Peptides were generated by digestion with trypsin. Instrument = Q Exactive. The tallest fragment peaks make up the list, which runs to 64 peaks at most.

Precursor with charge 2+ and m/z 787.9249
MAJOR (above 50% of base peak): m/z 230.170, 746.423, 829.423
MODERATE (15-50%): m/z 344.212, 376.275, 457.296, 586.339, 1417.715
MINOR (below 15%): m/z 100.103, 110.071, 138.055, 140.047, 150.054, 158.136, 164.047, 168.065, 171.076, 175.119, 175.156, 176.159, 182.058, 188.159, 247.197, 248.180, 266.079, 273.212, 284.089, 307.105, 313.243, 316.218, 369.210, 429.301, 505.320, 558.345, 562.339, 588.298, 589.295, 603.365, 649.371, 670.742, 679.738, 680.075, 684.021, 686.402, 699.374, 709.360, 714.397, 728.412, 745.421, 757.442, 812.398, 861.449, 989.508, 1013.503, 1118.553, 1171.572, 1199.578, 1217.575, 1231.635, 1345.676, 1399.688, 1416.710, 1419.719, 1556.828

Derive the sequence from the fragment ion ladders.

Neutral mass 1573.835 Da (precursor m/z 787.9249, 2+).

Beginning at water plus a proton (19.018), read the y ions from the C-terminus:
y1 376.275: +357.257 = K(+229.16)
y2 505.320: +129.045 = E
y3 562.339: +57.019 = G
y4 649.371: +87.032 = S
y5 746.423: +97.052 = P
y6 861.449: +115.026 = D
y7 989.508: +128.059 = Q
y8 1118.553: +129.045 = E
y9 1231.635: +113.082 = L/I
Beyond the last y ion, up to the whole peptide (MH+): 343.21 = N with the terminal +229.16

b series read N-terminus first; origin at a proton (1.007):
b1 344.212: +343.205 = N with the terminal +229.16
b2 457.296: +113.084 = L/I
b3 586.339: +129.043 = E
b4 714.397: +128.058 = Q
b5 829.423: +115.026 = D
b7 1013.503: +184.080 = a gap (could be P + S, in either order)
b? 1199.578: +186.075 = a gap (could be W, or A + D, or E + G, in either order)
From the last b ion to the whole peptide (MH+ - H2O): 357.25 = K(+229.16)

The sequence assigned to this spectrum is [TMT6plex]-NIEQDPSGEK[TMT6plex], and its computed mass is 1573.835 Da. The mass differences alone cannot distinguish L from I.

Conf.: 99%
Assignments:
230.170 → tag ion
316.218 → a1
344.212 → b1
376.275 → y1
429.301 → a2
457.296 → b2
505.320 → y2
558.345 → a3
562.339 → y3
586.339 → b3
649.371 → y4
686.402 → a4
714.397 → b4
728.412 → y5-H2O
746.423 → y5
812.398 → b5-NH3
829.423 → b5
861.449 → y6
989.508 → y7
1013.503 → b7
1118.553 → y8
1171.572 → a9
1199.578 → b9
1231.635 → y9